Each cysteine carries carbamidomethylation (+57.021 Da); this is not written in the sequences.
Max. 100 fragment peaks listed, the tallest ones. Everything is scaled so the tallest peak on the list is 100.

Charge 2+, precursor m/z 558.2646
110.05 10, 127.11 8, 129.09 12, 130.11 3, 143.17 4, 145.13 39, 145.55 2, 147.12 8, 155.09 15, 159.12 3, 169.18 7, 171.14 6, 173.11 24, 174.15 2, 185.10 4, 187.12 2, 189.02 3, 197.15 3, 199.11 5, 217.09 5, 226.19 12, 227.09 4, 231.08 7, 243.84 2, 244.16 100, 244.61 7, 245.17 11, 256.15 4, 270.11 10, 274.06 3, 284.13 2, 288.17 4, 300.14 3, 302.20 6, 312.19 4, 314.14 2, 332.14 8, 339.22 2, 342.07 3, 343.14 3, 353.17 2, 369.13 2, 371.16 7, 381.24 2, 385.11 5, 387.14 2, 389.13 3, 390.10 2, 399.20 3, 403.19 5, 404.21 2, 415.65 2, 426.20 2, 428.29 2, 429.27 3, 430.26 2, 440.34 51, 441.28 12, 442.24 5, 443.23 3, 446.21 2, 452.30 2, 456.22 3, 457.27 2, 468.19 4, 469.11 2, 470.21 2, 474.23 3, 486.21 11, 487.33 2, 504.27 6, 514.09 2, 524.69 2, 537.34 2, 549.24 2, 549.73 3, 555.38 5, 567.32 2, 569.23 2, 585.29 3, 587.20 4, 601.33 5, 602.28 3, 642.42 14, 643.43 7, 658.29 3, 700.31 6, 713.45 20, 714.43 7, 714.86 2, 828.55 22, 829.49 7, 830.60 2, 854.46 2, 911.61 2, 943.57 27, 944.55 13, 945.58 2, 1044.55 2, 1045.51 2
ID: ATDDASDPVPK 0.99
Modifications: none; Formula: C46H74N12O20; Precursor error: +0.4 ppm; Matched intensity: 62%; Bonds covered: 8 of 10; From protein: Uncharacterized protein (CHLRE_03g145247v5, A8J328); Location: 42-52; Stretches of unproven order: A1-T2, P8-V9
Fragment matches: y1-H2O (129.09), a2 (145.13), y1 (147.12), b2-H2O (155.09), b2 (173.11), y2-H2O (226.19), y2 (244.16), b3-H2O (270.11), b3 (288.17), b4-H2O (385.11), b4 (403.19), y4 (440.34), y4 isotope (441.28), b5-H2O (456.22), b5 (474.23), y5-H2O (537.34), y5 (555.38), y6 (642.42), y6 isotope (643.43), b7-H2O (658.29), y7 (713.45), y7 isotope (714.43), y8 (828.55), y8 isotope (829.49), b9-H2O (854.46), y9 (943.57), y9 isotope (944.55)

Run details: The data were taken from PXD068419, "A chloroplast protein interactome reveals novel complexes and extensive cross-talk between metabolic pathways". Biological source: Chlamydomonas reinhardtii. Sample conditions: material: cells; genotype: expressing Venus-3xFLAG-tagged chloroplast protein; treatment: anti-FLAG affinity purification; medium: TP medium, air bubbling, 150 umol photons m-2 s-1 light; extract: FLAG pull-down eluate, in-gel tryptic digest. The digestion used trypsin. MS used: Orbitrap Fusion Lumos. MS2 resolution: low (0.5 m/z tolerance).